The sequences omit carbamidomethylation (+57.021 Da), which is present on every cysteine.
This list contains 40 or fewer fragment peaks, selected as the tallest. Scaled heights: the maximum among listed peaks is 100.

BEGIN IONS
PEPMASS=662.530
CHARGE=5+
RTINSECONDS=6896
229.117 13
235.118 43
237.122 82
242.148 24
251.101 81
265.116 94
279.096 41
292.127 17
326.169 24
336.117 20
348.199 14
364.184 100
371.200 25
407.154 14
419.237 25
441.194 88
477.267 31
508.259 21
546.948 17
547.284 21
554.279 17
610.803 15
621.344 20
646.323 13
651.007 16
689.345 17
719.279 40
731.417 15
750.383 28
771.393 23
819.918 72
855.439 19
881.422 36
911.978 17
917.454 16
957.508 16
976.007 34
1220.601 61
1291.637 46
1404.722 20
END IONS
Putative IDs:
- TYVLPDLDYDYGALAPHIAPEIMELHHSK (prob. 0.99)
PTMs: none; Calculated mass: 3307.6224 Da; Bond coverage: 18 of 28; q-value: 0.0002
Assignments:
- 229.117: internal DL
- 235.118: internal PH
- 237.122: a2
- 242.148: internal GAL
- 251.101: internal DY-CO
- 265.116: b2
- 279.096: internal DY
- 292.127: internal YGA
- 326.169: internal LPD
- 336.117: internal DYG
- 348.199: internal PHI
- 364.184: b3
- 371.200: y3
- 407.154: internal DYGA
- 419.237: internal LAPH
- 441.194: internal PDLD
- 477.267: b4
- 508.259: y4
- 546.948: y14+++
- 547.284: y14+++ M+1
- 610.803: y10++
- 621.344: y5
- 646.323: y11++
- 651.007: y18+++
- 689.345: b6
- 719.279: internal PDLDYD
- 750.383: y6
- 771.393: y13++
- 819.918: y14++
- 855.439: y15++
- 881.422: y7
- 911.978: y16++
- 917.454: b8
- 976.007: y18++
- 1220.601: y10
- 1291.637: y11
- 1404.722: y12

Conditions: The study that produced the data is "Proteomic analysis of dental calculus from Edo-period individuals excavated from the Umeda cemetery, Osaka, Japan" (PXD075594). Sample details: organism: Homo sapiens; material: dental calculus (archaeological). Enzyme used for proteolysis: trypsin. Acquired on Q Exactive Plus with HCD.